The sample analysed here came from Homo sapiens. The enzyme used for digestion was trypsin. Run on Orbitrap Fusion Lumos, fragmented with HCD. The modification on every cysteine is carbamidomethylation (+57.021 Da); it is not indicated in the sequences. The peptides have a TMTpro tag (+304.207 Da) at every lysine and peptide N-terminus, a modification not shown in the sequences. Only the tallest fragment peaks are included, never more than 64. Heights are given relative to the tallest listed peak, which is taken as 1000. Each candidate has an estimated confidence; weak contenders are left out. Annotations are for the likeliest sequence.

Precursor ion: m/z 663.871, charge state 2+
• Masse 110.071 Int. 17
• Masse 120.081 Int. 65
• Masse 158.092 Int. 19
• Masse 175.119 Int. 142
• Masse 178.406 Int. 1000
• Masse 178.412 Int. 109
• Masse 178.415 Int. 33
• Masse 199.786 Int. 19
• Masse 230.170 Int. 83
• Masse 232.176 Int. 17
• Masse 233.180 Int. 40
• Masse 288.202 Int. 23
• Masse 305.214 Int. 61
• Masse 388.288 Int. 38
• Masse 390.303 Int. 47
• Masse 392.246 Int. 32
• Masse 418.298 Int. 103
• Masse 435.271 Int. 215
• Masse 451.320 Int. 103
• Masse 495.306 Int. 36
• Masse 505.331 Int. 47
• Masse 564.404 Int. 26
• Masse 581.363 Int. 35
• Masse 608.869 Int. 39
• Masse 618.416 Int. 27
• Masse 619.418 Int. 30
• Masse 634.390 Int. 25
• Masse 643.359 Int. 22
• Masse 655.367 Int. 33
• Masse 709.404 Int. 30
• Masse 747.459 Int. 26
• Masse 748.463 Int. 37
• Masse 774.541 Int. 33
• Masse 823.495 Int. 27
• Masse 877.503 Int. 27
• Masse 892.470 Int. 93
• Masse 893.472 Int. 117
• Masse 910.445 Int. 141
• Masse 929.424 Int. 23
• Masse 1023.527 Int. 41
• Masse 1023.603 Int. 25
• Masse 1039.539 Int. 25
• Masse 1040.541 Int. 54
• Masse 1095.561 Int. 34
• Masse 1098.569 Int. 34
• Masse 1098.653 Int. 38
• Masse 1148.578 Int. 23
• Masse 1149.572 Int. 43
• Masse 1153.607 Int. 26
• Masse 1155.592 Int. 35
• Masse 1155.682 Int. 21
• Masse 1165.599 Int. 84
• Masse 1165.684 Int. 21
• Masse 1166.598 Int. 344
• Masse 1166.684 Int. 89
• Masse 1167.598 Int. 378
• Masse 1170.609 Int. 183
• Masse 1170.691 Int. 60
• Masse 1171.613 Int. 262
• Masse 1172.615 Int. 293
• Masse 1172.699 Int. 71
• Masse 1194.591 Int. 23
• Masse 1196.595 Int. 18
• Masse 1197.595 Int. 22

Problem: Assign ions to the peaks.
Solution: 175.12: y1, 288.20: y2, 435.27: y3, 418.30: b1, 505.33: b2, 892.47: b6, 1039.54: b7, 158.09: y1-NH3, 390.30: a1, 120.08: imm(F), 305.21: cleaved tag

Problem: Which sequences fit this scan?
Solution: ISQSGDFLR
Confidence in the match: 99%

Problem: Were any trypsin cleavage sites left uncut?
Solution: No.